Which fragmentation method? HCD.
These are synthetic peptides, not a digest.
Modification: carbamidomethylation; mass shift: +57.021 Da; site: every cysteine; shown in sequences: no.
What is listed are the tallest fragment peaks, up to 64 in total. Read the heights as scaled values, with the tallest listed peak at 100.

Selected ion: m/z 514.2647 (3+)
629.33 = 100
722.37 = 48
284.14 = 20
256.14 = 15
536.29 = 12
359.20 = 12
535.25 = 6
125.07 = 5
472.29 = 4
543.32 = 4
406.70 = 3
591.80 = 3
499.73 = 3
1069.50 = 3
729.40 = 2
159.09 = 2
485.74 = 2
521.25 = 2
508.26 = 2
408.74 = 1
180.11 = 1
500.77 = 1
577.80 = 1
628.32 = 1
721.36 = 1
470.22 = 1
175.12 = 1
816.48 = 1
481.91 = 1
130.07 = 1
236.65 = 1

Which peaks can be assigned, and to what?
159.09 -> immonium W; 175.12 -> y1+; 180.11 -> y3++; 236.65 -> y4++; 256.14 -> a2+; 284.14 -> b2+; 359.20 -> y3+; 406.70 -> b6++; 470.22 -> b3+; 472.29 -> y4+; 481.91 -> y11+++; 499.73 -> b7++; 500.77 -> y8++; 508.26 -> p-H2O+++; 535.25 -> b8++; 536.29 -> y9++; 543.32 -> y5+; 591.80 -> b9++; 629.33 -> y10++; 722.37 -> y11++; 729.40 -> y6+; 1069.50 -> b8+

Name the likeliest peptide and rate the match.
PWWARDWALPSR
Match probability: 0.99
Alternative assignments: none found